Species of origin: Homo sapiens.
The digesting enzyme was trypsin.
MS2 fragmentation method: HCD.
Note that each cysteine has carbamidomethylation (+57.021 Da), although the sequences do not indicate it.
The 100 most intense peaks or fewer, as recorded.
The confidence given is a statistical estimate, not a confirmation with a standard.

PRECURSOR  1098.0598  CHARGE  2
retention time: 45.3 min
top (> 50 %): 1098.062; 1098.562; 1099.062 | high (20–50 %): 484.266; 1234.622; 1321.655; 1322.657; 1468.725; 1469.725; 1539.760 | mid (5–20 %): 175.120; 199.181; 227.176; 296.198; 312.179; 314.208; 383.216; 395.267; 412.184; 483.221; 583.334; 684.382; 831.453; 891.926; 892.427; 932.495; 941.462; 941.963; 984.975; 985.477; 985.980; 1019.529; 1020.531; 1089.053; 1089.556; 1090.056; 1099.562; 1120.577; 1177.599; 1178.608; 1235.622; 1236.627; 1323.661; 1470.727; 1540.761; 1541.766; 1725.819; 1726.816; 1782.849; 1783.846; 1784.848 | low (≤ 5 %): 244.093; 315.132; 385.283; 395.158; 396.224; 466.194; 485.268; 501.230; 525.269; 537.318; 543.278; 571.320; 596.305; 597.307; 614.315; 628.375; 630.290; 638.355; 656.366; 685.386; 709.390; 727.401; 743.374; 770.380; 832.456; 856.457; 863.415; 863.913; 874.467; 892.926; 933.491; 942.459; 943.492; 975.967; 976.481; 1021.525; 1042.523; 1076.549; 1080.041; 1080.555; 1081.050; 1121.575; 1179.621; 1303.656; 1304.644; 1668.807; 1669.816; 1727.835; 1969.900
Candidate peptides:
1. LLSVGGEAFSGGTSTFTVTAHR, firm
Modifications: none
Calculated mass: 2194.1018 Da
Mass error: +1.5 ppm
Backbone bonds with an ion: 20 of 21
Measured neutral mass: 2194.105 Da
Matched peaks:
mz,ion
175.120,y1
312.179,y2
383.216,y3
484.266,y4
583.334,y5
684.382,y6
831.453,y7
932.495,y8
1019.529,y9
1120.577,y10
1177.599,y11
1234.622,y12
1321.655,y13
1468.725,y14
1539.760,y15
770.380,y15++
1668.807,y16
1725.819,y17
863.415,y17++
1782.849,y18
891.926,y18++
941.462,y19++
984.975,y20++
227.176,b2
314.208,b3
656.366,b7
727.401,b8
874.467,b9
975.967,y20-H2O++
296.198,b3-H2O
395.267,b4-H2O
638.355,b7-H2O
709.390,b8-H2O
856.457,b9-H2O
943.492,b10-H2O
199.181,a2
1089.053,p-H2O++
1089.556,p-NH3++
1098.062,p++
244.093,GGE internal
315.132,GGEA internal
485.268,y4 13C
685.386,y6 13C
832.456,y7 13C
863.913,y17++ 13C
892.427,y18++ 13C
892.926,y18++ 13C2
933.491,y8 13C
941.963,y19++ 13C
942.459,y19++ 13C2
985.477,y20++ 13C
985.980,y20++ 13C2
1020.531,y9 13C
1090.056,p-NH3++ 13C
1098.562,p++ 13C
1099.062,p++ 13C2
1099.562,p++ 13C3
1121.575,y10 13C
1178.608,y11 13C
1179.621,y11 13C2
1235.622,y12 13C
1236.627,y12 13C2
1322.657,y13 13C
1323.661,y13 13C2
1469.725,y14 13C
1470.727,y14 13C2
1540.761,y15 13C
1541.766,y15 13C2
1669.816,y16 13C
1726.816,y17 13C
1783.846,y18 13C
1784.848,y18 13C2